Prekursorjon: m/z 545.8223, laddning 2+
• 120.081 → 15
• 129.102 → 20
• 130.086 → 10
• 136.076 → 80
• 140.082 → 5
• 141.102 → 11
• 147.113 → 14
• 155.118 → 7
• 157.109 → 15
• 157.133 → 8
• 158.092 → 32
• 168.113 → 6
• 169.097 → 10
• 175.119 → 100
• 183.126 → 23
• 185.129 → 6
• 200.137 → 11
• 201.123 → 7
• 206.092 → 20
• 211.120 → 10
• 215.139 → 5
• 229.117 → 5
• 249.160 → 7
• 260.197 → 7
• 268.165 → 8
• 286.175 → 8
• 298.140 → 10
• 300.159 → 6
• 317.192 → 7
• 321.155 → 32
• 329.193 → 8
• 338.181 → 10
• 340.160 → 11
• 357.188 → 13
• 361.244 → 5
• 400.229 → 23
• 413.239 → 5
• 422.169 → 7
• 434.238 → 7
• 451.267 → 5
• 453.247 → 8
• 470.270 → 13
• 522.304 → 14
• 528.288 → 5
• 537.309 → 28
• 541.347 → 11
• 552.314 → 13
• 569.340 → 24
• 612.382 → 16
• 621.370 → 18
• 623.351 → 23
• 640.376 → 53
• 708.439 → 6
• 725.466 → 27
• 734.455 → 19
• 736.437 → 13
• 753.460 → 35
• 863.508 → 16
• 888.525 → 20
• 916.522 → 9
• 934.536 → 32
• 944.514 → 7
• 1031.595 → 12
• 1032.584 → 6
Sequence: RAELVALYR 0.99
Elemental formula: C49H83N15O13
Mass error: +0.5 ppm
Share of listed intensity explained: 70%
Bonds covered: 7 of 8
Precursor neutral mass: 1089.630 Da
Order not shown by the fragments: A2-E3
Peak labels:
* 175.12 = y1+
* 136.08 = Imm-Y
* 640.38 = b6+
* 753.46 = b7+
* 321.16 = y2-NH3+
* 934.54 = y8+
* 158.09 = y1-NH3+
* 537.31 = precursor-NH3++
* 725.47 = a7+
* 569.34 = b5+
* 623.35 = b6-NH3+
* 888.53 = a8+
* 734.46 = y6+
* 621.37 = y5+
* 612.38 = a6+
* 157.11 = y1-H2O+
* 522.30 = y4+
* 470.27 = b4+
* 552.31 = b5-NH3+
* 736.44 = b7-NH3+
* 357.19 = b3+
* 541.35 = a5+
* 340.16 = b3-NH3+
* 211.12 = b2-NH3+
* 338.18 = y2+
* 916.52 = b8+
* 329.19 = a3+
* 453.25 = b4-NH3+
* 157.13 = AL-CO internal
* 434.24 = y3-NH3+
* 185.13 = AL internal
* 451.27 = y3+
* 413.24 = AELV internal

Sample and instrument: The study's record names Candida albicans and Proteus mirabilis HI4320. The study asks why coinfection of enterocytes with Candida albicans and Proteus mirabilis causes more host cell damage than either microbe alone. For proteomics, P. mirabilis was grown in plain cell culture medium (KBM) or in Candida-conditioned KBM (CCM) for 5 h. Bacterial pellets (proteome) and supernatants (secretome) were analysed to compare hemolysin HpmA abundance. Proteins were digested with trypsin. Which instrument? Q Exactive HF.